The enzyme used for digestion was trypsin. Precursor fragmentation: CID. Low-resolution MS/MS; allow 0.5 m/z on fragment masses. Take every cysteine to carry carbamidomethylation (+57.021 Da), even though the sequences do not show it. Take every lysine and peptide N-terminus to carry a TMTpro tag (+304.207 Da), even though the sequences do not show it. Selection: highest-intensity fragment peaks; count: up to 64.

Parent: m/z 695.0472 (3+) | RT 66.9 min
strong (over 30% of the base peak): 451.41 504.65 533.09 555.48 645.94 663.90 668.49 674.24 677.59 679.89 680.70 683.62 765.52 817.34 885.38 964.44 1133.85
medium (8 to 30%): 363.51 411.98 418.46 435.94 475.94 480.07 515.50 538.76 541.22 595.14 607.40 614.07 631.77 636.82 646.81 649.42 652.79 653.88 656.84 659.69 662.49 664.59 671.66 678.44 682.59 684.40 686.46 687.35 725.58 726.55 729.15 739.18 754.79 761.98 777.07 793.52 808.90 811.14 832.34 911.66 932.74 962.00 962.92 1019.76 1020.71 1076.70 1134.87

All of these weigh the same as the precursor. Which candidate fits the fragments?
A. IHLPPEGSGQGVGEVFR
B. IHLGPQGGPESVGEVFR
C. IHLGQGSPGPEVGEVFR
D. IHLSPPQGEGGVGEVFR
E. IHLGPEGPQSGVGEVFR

IHLGPQGGPESVGEVFR, option B. Matched b and y ions by option: 8 for A, 20 for B, 10 for C, 8 for D and 14 for E.

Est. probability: 99%
Matched peaks: 607.40: y5, 793.52: y7, 1019.76: y9, 1076.70: y10, 538.76: y10++, 1133.85: y11, 631.77: y12++, 679.89: y13++, 418.46: b1, 555.48: b2, 668.49: b3, 725.58: b4, 363.51: b4++, 411.98: b5++, 475.94: b6++, 504.65: b7++, 533.09: b8++, 645.94: b10++, 739.18: b12++, 832.34: b14++, 932.74: b6-H2O, 726.55: b4 isotope, 1020.71: y9 isotope, 1134.87: y11 isotope